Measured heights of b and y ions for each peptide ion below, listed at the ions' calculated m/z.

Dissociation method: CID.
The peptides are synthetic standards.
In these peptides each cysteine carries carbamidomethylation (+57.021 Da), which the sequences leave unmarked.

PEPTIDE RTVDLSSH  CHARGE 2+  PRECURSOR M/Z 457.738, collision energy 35
472.251 1.00 = b4
759.400 0.92 = b7
443.225 0.79 = y4
156.077 0.55 = y1
672.367 0.37 = b6
243.109 0.24 = y2
585.336 0.20 = b5
330.141 0.13 = y3
258.156 0.04 = b2
329.164 0.04 = y6^2
357.224 0.04 = b3
558.252 0.04 = y5
758.368 0.04 = y7
379.688 0.02 = y7^2
657.320 0.02 = y6

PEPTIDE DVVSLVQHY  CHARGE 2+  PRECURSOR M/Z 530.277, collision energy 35
746.383 1.00 = y6
546.267 0.80 = y4
845.452 0.72 = y7
423.229 0.65 = y7^2
215.103 0.49 = b2
314.171 0.39 = b3
613.356 0.31 = b6
447.199 0.29 = y3
514.287 0.29 = b5
878.473 0.22 = b8
319.140 0.18 = y2
439.740 0.17 = b8^2
659.351 0.17 = y5
401.203 0.13 = b4
182.081 0.08 = y1
741.414 0.07 = b7
472.764 0.01 = y8^2

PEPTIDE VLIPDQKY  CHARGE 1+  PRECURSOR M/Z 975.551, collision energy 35
650.314 1.00 = y5
794.477 0.26 = b7
763.398 0.18 = y6
438.235 0.12 = y3
666.382 0.08 = b6
553.262 0.06 = y4
310.176 0.02 = y2
538.324 0.01 = b5
876.483 0.01 = y7

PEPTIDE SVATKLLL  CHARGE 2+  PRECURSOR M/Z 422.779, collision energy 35
658.450 1.00 = y6
187.108 0.34 = b2
713.456 0.13 = b7
587.413 0.09 = y5
258.145 0.05 = b3
486.365 0.04 = y4
132.102 0.03 = y1
357.231 0.03 = b7^2
245.186 0.02 = y2
359.193 0.02 = b4
379.263 0.02 = y7^2
487.287 0.02 = b5
600.372 0.02 = b6
329.729 0.01 = y6^2

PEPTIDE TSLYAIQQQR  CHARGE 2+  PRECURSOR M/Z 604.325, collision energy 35
559.295 1.00 = y4
743.416 0.92 = y6
672.379 0.81 = y5
906.479 0.64 = y7
510.285 0.63 = y8^2
431.236 0.59 = y3
649.356 0.43 = b6
536.271 0.31 = b5
303.178 0.28 = y2
777.414 0.26 = b7
465.234 0.24 = b4
905.473 0.24 = b8
1033.531 0.20 = b9
302.171 0.14 = b3
453.743 0.12 = y7^2
1019.563 0.08 = y8
175.119 0.03 = y1
553.801 0.03 = y9^2
189.087 0.02 = b2

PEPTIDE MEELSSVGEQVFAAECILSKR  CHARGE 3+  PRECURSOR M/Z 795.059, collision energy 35
940.980 1.00 = y17^2
1062.044 0.59 = y19^2
897.464 0.52 = y16^2
997.522 0.39 = y18^2
853.948 0.32 = y15^2
776.445 0.16 = y6
390.246 0.15 = y3
503.217 0.10 = b4
261.090 0.09 = b2
1126.565 0.07 = y20^2
590.249 0.03 = b5
711.382 0.03 = y12^2
905.487 0.03 = y7
976.524 0.03 = y8
1047.562 0.03 = y9
1194.630 0.03 = y10
597.819 0.02 = y10^2
647.353 0.02 = y11^2
677.281 0.02 = b6

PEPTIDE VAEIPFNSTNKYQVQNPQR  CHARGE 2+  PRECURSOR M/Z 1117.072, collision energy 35
910.956 1.00 = y15^2
967.498 0.27 = y16^2
1032.522 0.22 = y8
1820.904 0.20 = y15
869.459 0.12 = y7
741.400 0.08 = y6
1462.740 0.08 = y12
642.332 0.07 = y5
788.895 0.07 = y13^2
1274.660 0.07 = y10
1160.617 0.06 = y9
400.230 0.05 = y3
514.273 0.05 = y4
1375.708 0.05 = y11
959.483 0.04 = b9
1576.783 0.04 = y13
1067.537 0.03 = y18^2
1364.684 0.03 = b12
1492.743 0.03 = b13
1833.913 0.03 = b16
1032.019 0.02 = y17^2
1073.526 0.02 = b10
1591.812 0.02 = b14
1723.851 0.02 = y14
413.239 0.01 = b4
771.404 0.01 = b7
862.429 0.01 = y14^2
1719.870 0.01 = b15

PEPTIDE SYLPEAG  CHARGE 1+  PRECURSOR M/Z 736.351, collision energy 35
373.172 1.00 = y4
661.319 0.61 = b6
486.256 0.14 = y5
590.282 0.07 = b5

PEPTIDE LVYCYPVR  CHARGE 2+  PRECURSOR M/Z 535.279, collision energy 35
429.202 1.00 = y6^2
857.397 0.73 = y6
694.334 0.24 = y5
213.160 0.17 = b2
371.240 0.12 = y3
376.223 0.06 = b3
478.737 0.04 = y7^2
699.317 0.04 = b5
175.119 0.03 = y1
895.438 0.02 = b7
956.466 0.01 = y7

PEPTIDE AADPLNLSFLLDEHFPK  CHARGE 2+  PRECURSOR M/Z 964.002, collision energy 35
835.451 1.00 = y14^2
1232.631 0.32 = y10
1145.599 0.18 = y9
885.446 0.17 = y7
657.336 0.14 = y5
998.531 0.14 = y8
1345.715 0.13 = y11
1683.838 0.11 = b15
695.372 0.09 = b7
772.362 0.09 = y6
892.965 0.09 = y15^2
1270.668 0.08 = b12
1042.557 0.07 = b10
1155.641 0.06 = b11
782.404 0.05 = b8
1459.758 0.05 = y12
1536.769 0.05 = b14
582.288 0.04 = b6
730.383 0.04 = y12^2
928.483 0.04 = y16^2
929.473 0.04 = b9
391.234 0.03 = y3
528.293 0.03 = y4
616.819 0.02 = y10^2
768.888 0.02 = b14^2
468.245 0.01 = b5

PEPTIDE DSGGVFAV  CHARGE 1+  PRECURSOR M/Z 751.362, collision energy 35
634.283 1.00 = b7
563.246 0.35 = b6
416.178 0.19 = b5
549.303 0.05 = y6
336.192 0.03 = y3
317.109 0.02 = b4